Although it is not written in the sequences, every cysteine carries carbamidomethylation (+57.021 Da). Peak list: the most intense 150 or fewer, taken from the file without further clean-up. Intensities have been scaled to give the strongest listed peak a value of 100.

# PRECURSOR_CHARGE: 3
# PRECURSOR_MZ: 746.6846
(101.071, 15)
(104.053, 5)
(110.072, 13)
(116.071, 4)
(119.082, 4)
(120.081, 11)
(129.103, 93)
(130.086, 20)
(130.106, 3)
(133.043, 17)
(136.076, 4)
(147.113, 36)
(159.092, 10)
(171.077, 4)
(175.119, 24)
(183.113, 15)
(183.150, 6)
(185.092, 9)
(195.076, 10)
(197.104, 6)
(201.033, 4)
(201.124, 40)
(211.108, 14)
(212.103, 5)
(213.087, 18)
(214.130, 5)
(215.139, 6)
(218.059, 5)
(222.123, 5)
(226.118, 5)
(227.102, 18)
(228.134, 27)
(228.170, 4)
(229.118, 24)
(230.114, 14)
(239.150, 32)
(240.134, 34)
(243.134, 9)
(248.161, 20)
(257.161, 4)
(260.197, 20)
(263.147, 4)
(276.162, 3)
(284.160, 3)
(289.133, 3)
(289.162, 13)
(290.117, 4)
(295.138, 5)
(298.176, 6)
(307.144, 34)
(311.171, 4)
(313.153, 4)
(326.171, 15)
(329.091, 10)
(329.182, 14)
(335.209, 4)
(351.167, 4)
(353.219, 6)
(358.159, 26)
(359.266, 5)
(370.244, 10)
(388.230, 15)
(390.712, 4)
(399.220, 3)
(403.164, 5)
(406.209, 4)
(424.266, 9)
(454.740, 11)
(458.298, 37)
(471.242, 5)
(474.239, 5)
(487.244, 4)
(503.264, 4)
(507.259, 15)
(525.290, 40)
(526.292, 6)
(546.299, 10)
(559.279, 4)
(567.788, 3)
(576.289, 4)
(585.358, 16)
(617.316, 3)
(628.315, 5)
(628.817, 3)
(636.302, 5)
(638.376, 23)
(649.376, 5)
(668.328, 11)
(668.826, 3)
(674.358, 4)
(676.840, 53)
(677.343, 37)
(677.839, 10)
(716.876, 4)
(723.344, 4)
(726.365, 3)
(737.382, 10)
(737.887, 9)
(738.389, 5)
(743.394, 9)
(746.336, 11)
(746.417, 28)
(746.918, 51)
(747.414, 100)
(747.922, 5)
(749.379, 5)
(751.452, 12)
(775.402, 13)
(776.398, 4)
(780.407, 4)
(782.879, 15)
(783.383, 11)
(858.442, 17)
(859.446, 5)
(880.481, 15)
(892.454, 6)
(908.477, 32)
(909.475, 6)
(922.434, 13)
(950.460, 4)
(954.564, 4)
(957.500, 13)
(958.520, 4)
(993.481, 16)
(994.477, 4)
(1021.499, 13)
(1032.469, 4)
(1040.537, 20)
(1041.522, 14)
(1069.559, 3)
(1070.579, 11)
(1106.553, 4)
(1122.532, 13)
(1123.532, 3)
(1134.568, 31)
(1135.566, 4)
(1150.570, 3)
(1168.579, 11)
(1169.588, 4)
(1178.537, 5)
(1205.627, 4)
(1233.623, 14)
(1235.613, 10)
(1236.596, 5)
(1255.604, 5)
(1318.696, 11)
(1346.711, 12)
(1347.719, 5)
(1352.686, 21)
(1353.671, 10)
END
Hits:
#1 LNTQGCPDPSQCELLHVNR (99%)
Modifications: only the fixed ones
Calculated monoisotopic mass: 2237.0317 Da
Intensity explained: 25%
Cleavages seen: 13 of 18
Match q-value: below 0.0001
Interpreted peaks:
mz,ion
101.071,imm Q
110.072,imm H
133.043,imm C(cam)
175.119,y1
211.108,b2-NH3
228.134,b2
263.147,y4(2+)
289.162,y2
295.138,int(PSQ-H2O)
311.171,b3-H2O
313.153,int(PSQ)
329.182,b3
388.230,y3
403.164,int(CEL)
525.290,y4
526.292,y4 iso1
576.289,y9-NH3(2+)
628.315,y10(2+)
628.817,y10(2+) iso1
638.376,y5
668.328,y11-NH3(2+)
668.826,y11-NH3(2+) iso1
676.840,y11(2+)
677.343,y11(2+) iso1
677.839,y11(2+) iso2
751.452,y6
782.879,y13(2+)
783.383,y13(2+) iso1
1032.469,b18(2+)
1040.537,y8
1150.570,y9-H2O
1168.579,y9
1169.588,y9 iso1
1352.686,y11

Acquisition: The sample was prepared from Neurospora crassa. Recorded for this sample: strain: FGSC 2489; genotype: wild type; medium: Vogel's salts, pre-grown on 2% sucrose; treatment: D-galacturonic acid + L-rhamnose; dose: 1 mM each; time: 2 minute. Protein cleavage by trypsin. Instrument for these spectra: Q Exactive.